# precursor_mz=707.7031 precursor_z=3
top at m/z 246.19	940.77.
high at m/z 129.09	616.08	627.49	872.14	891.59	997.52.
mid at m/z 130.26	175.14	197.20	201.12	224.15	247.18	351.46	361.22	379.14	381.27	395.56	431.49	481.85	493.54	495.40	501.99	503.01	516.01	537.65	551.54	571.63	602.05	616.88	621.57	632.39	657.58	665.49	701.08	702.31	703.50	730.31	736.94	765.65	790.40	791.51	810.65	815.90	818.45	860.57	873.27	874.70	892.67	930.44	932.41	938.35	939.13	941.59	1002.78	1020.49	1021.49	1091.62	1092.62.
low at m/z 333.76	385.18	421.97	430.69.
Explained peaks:
  175.14 y1+ +R
  246.19 y2+ +A
  361.22 y3+ +D
  632.39 y6+ +GTI
  790.40 y8+ +SA
  891.59 y9+ +T
  1020.49 y10+ +E
  1091.62 y11+ +A
  872.14 y17++
  940.77 y18++ +H
  627.49 y18+++
  379.14 b3+ +KIH
  516.01 b9++
  551.54 b10++ +A
  616.08 b11++ +E
  501.99 y10-H2O++
  224.15 b2-H2O+
  657.58 b12-H2O++
  701.08 b13-H2O++
  765.65 y15++ or b15-NH3++
  791.51 y8+ isotope
  892.67 y9+ isotope
  1021.49 y10+ isotope
  1092.62 y11+ isotope
Peptide call: KIHGRPGFHAETSAGTIDAR (99%)
Modified residues: none
Theoretical neutral mass: 2120.0875 Da
Intensity explained: 55%
Bonds covered: 10 of 19
Protein match: Flavin-containing monooxygenase FMO (MSMEI_1641, I7FGZ2)
Position in protein: 106-125
Measured neutral mass: 2120.087 Da
Stretches of unproven order: K1-I2, G4-H9, S13-A14, G15-I17

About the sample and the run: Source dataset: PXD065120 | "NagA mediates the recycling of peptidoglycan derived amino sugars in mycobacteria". Taxon: Mycolicibacterium smegmatis. Sample conditions: material: whole cells; medium: Middlebrook 7H9; time: mid-exponential phase (OD600 0.8); genotype: nagA deletion mutant. Proteolytic enzyme: trypsin. MS instrument: Orbitrap Fusion. Fragment masses are of low resolution, good to about 0.5 m/z.